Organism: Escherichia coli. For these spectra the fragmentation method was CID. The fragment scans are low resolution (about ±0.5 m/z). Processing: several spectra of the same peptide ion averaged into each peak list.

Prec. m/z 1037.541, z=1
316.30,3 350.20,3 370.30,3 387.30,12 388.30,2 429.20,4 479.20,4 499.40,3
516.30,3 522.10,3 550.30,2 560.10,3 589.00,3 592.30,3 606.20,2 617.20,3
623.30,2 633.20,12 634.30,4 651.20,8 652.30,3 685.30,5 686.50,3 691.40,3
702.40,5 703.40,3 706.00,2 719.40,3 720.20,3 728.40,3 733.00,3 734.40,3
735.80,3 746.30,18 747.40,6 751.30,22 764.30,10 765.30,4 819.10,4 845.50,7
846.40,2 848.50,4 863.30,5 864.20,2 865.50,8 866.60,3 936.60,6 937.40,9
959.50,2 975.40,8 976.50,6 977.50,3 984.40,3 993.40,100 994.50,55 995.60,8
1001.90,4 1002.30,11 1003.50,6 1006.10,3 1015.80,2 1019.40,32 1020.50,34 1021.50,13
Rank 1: TAYWELVR
Assignment confidence: firm
Other contenders: nothing close
Explained intensity: 26%; Backbone bonds with an ion: 2 of 7; Source protein: D-tagatose-1,6-bisphosphate aldolase subunit GatZ (gatZ, P0C8J8); Protein positions: 265-272
Assigned peaks:
y_3 387.30
b_6 764.30
b_5-H2O 633.20
b_6-H2O 746.30
parent-H2O 1019.40
parent-NH3 1020.50
y_3 M+1 388.30
b_5-H2O M+1 634.30
b_6-H2O M+1 747.40
b_6 M+1 765.30